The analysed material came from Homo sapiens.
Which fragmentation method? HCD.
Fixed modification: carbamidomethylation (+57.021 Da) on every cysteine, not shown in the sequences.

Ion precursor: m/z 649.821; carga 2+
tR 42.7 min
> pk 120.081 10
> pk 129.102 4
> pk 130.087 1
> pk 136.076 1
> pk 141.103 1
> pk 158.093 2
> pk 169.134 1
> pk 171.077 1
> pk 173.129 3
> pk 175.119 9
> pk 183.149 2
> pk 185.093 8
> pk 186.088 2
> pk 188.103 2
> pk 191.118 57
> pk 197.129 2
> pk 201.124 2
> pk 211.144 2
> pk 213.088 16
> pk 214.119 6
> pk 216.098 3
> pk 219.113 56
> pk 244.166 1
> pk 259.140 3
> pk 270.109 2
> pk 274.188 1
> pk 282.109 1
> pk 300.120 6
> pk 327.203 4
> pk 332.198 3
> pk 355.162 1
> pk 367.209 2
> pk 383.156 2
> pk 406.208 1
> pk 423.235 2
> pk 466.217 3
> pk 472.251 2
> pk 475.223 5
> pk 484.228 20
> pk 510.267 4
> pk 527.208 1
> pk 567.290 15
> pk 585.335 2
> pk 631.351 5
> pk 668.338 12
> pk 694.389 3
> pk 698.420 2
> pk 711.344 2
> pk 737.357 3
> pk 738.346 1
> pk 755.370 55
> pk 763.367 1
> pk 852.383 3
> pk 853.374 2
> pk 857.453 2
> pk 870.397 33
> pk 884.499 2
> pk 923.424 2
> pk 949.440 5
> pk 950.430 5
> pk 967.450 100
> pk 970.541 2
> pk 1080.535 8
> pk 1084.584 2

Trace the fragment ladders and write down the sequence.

Precursor at m/z 649.821 and 2+, hence neutral mass 1297.627 Da.

Start at 19.018 (water plus a proton) and follow the y series from the C-terminus:
y1 175.119: +156.101 = R
y3 423.235: +248.116 = maybe F + T; order not shown
y4 510.267: +87.032 = S
y5 567.290: +57.023 = G
y6 668.338: +101.048 = T
y7 755.370: +87.032 = S
y8 870.397: +115.027 = D
y9 967.450: +97.053 = P
y10 1080.535: +113.085 = L/I
Subtract the last y ion from the whole peptide (MH+): 218.10 = maybe A + F; order not shown

Reading the b ions from the N-terminus, with a proton (1.007) as the start:
b2 219.113: +218.106 = maybe A + F; order not shown
b3 332.198: +113.085 = L/I

That gives <218.106>LPDSTGS<248.116>R; these steps do not settle the rest. Any L could be I.

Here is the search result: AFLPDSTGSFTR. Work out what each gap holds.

AF weighs 218.106, for the gap of 218.106.
FT weighs 248.116, for the gap of 248.116.
Whole peptide: calculated 1297.630 Da, measured 1297.627.

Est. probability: 0.99
Peak annotations: 120.081 = imm(F), 158.093 = y1-NH3, 175.119 = y1, 183.149 = internal LP-CO, 185.093 = internal PD-CO, 191.118 = a2, 211.144 = internal LP, 213.088 = internal PD, 219.113 = b2, 259.140 = y2-NH3, 282.109 = internal PDS-H2O, 300.120 = internal PDS, 332.198 = b3, 406.208 = y3-NH3, 423.235 = y3, 475.223 = y9-H2O++, 484.228 = y9++, 510.267 = y4, 567.290 = y5, 668.338 = y6, 737.357 = y7-H2O, 738.346 = y7-NH3, 755.370 = y7, 852.383 = y8-H2O, 853.374 = y8-NH3, 870.397 = y8, 949.440 = y9-H2O, 950.430 = y9-NH3, 967.450 = y9, 1080.535 = y10